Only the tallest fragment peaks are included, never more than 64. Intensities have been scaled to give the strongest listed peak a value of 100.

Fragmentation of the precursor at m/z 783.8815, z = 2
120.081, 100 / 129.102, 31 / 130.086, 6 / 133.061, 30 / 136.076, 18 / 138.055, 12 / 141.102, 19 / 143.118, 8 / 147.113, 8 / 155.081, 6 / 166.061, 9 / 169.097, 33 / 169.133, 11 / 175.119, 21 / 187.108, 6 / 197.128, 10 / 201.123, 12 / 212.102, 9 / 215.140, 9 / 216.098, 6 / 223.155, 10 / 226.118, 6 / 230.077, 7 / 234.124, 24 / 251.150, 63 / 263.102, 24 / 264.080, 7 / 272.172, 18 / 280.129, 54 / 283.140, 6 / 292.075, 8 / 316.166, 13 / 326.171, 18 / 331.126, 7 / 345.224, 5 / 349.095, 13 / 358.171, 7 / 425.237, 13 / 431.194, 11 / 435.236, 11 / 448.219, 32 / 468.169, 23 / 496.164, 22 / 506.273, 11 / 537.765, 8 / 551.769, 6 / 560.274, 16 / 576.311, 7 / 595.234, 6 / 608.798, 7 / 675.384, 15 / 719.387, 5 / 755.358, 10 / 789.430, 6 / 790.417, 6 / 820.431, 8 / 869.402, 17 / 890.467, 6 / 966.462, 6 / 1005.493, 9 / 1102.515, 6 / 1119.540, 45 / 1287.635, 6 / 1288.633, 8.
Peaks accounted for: 120.081 (F immonium) | 133.061 (y1) | 141.102 (PA-CO internal) | 169.097 (PA internal) | 169.133 (PV-CO internal) | 197.128 (PV internal) | 212.102 (NP internal) | 216.098 (GGT internal) | 223.155 (a2) | 230.077 (DN internal) | 251.150 (b2) | 263.102 (y2-NH3) | 280.129 (y2) | 283.140 (NPA internal) | 316.166 (PAF internal) | 326.171 (PVE internal) | 331.126 (TDN internal) | 425.237 (PVEV internal) | 431.194 (y4-NH3) | 448.219 (y4) | 551.769 (b11-NH3²⁺) | 560.274 (b11²⁺) | 576.311 (b5) | 608.798 (b12²⁺) | 675.384 (b6) | 789.430 (b8) | 890.467 (b9) | 1005.493 (b10) | 1102.515 (b11-NH3) | 1119.540 (b11) | 1287.635 (b13) | 1288.633 (b13+i)
Possible peptides:
1. LHPVEVGGTDNPAFN [secure, 99%]
Modified residues: none | Molecular formula: C69H103N19O23 | Theoretical neutral mass: 1565.7474 Da | Matched intensity: 63% | Backbone bonds with an ion: 10 of 14 | Protein: Sodium-coupled monocarboxylate transporter 1 (Slc5a8, Q8BYF6) | Protein positions: 579-593 | Precursor neutral mass: 1565.748 Da | Termini: one end was not made by the enzyme

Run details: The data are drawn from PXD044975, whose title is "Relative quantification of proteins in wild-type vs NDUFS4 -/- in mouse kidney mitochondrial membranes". The material is from Mus musculus. Conditions of this sample: material: kidney mitochondrial membranes; genotype: wild type; health: healthy; time: age 4-5 weeks. Digestion of the proteins employed trypsin. MS instrument: Q Exactive HF | fragmentation: HCD.